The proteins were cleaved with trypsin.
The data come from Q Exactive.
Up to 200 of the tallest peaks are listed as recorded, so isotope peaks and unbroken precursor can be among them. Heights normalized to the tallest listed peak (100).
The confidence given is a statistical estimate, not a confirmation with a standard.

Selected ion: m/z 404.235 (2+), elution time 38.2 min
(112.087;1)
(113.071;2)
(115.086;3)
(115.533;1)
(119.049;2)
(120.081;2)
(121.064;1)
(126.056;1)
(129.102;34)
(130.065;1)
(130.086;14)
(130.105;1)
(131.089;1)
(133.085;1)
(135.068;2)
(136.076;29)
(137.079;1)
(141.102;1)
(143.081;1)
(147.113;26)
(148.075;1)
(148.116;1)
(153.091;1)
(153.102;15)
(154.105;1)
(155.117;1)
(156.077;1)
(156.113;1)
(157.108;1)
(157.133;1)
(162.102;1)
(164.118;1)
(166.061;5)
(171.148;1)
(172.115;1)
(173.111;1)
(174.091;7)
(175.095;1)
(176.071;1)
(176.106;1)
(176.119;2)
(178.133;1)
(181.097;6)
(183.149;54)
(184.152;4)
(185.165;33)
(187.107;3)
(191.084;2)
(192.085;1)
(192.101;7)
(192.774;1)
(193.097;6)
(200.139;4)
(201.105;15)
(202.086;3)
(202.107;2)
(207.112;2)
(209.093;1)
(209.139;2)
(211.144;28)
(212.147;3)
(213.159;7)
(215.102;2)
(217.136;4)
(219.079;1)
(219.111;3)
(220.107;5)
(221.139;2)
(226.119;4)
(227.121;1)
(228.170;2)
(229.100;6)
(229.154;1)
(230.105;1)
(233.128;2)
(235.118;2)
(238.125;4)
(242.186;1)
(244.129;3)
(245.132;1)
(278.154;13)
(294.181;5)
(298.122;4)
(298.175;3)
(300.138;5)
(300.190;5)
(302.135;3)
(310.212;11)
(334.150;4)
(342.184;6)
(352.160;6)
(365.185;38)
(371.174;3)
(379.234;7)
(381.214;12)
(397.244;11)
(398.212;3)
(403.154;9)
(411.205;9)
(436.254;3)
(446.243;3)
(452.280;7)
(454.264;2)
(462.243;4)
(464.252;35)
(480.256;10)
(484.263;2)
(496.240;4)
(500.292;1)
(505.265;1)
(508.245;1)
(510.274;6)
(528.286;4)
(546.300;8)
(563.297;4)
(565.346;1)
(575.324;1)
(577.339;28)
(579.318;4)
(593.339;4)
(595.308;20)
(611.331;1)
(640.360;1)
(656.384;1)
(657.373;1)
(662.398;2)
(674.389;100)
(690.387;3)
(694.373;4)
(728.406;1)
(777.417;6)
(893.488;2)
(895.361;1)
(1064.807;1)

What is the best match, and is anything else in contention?
LVVDSFK
Probability correct: 99%

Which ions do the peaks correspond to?
129.102 y1-18 | 185.165 a2 | 147.113 y1 | 595.308 y5 | 130.086 y1-17 | 381.214 y3 | 213.159 b2 | 294.181 y2 | 694.373 y6 | 496.240 y4 | 120.081 immonium F | 130.105 y1-18 isotope | 148.116 y1 isotope | 131.089 y1-17 isotope

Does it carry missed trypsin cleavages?
None present.

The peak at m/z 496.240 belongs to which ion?
m/z 496.240 is identified as y4, representing the last 4 residues (DSFK), charge 1+.

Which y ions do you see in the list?
y1, y2, y3, y4, y5 and y6.

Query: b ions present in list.
b2.